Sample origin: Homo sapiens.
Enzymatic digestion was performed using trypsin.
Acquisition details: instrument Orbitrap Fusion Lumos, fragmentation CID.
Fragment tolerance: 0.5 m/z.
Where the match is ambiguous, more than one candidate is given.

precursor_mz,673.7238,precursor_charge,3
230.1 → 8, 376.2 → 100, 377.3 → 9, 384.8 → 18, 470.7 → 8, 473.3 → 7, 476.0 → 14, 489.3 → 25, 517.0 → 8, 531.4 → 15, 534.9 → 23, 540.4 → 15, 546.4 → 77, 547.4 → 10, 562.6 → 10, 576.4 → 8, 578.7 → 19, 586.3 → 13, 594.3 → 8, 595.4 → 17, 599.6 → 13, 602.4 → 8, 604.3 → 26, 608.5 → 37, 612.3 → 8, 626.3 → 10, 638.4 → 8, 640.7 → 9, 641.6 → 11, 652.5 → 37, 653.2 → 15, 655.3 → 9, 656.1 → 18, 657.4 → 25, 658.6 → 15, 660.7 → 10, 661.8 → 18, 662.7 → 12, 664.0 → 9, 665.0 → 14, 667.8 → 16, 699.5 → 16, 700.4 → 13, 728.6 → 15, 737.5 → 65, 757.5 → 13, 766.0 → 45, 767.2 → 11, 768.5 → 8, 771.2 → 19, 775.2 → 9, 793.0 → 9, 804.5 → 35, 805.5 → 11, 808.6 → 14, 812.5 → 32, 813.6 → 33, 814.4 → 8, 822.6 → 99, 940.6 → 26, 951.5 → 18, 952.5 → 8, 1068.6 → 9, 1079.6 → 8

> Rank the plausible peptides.
IK(tmt)DLLQQM(ox)EEGLK(tmt)
Reliability: very high, 99%

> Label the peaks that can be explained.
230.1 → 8 unknown, 376.2 → 100 y1, 377.3 → 9 y1 isotope, 384.8 → 18 unknown, 470.7 → 8 b6 2+, 473.3 → 7 unknown, 476.0 → 14 unknown, 489.3 → 25 y2, 517.0 → 8 unknown, 531.4 → 15 y7-H2O 2+, 534.9 → 23 b7 2+, 540.4 → 15 y7 2+, 546.4 → 77 y3, 547.4 → 10 y3 isotope, 562.6 → 10 unknown, 576.4 → 8 unknown, 578.7 → 19 unknown, 586.3 → 13 b3, 594.3 → 8 unknown, 595.4 → 17 y8-H2O 2+, 599.6 → 13 unknown, 602.4 → 8 unknown, 604.3 → 26 y8 2+, 608.5 → 37 b8 2+, 612.3 → 8 unknown, 626.3 → 10 unknown, 638.4 → 8 unknown, 640.7 → 9 unknown, 641.6 → 11 unknown, 652.5 → 37 unknown, 653.2 → 15 unknown, 655.3 → 9 unknown, 656.1 → 18 unknown, 657.4 → 25 y4-H2O, 658.6 → 15 unknown, 660.7 → 10 y9 2+, 661.8 → 18 unknown, 662.7 → 12 unknown, 664.0 → 9 unknown, 665.0 → 14 unknown, 667.8 → 16 precursor-H2O 3+, 699.5 → 16 b4, 700.4 → 13 unknown, 728.6 → 15 b10-H2O 2+, 737.5 → 65 b10 2+, 757.5 → 13 unknown, 766.0 → 45 b11 2+, 767.2 → 11 unknown, 768.5 → 8 unknown, 771.2 → 19 unknown, 775.2 → 9 y11 2+, 793.0 → 9 unknown, 804.5 → 35 y5, 805.5 → 11 y5 isotope, 808.6 → 14 unknown, 812.5 → 32 b5, 813.6 → 33 b12-H2O 2+, 814.4 → 8 unknown, 822.6 → 99 b12 2+, 940.6 → 26 b6, 951.5 → 18 y6, 952.5 → 8 y6 isotope, 1068.6 → 9 b7, 1079.6 → 8 y7

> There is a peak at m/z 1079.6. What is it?
m/z 1079.6 is assigned as y7, that is, the last 7 residues (QMEEGLK), charge 1+.

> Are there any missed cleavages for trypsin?
1: after K2.

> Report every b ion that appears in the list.
b3, b4, b5, b6, b7, b8, b10, b11 and b12.

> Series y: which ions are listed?
y1, y2, y3, y5, y6, y7, y8, y9 and y11.